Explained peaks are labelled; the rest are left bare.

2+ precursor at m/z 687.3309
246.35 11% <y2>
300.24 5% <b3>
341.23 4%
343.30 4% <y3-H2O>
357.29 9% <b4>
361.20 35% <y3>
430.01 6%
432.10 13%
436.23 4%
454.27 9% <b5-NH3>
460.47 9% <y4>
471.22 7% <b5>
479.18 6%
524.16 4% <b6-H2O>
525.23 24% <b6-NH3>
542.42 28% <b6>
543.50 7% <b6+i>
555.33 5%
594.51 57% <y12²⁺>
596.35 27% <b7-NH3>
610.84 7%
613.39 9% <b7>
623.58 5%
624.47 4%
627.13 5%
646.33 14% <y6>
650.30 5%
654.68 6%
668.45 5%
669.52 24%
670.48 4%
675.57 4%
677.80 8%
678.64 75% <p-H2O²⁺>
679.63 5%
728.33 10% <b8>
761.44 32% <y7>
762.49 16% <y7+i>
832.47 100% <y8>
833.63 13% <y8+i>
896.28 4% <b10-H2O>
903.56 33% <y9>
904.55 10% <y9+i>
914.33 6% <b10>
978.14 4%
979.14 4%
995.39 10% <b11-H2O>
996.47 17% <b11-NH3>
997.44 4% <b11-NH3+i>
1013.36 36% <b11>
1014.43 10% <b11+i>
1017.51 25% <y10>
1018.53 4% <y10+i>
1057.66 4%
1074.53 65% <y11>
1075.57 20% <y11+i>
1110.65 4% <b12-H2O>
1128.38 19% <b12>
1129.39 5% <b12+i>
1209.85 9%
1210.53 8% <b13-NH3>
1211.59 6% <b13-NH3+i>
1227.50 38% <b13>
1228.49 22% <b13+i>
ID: DALGNAADDAVDVK
Probability correct: 0.99
Monoisotopic mass: 1372.6470 Da; Mass error: +0.2 ppm; Intensity explained: 86%; Backbone bonds with an ion: 11 of 13; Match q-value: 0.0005; Source protein: Alanine--tRNA ligase (alaS, A0A1M5ZIY5); Position in protein: 763-776

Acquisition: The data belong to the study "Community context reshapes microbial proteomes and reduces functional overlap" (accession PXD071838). Proteolysis was carried out with trypsin. The experiment used CID for fragmentation. Fragment m/z values are accurate only to about 0.5.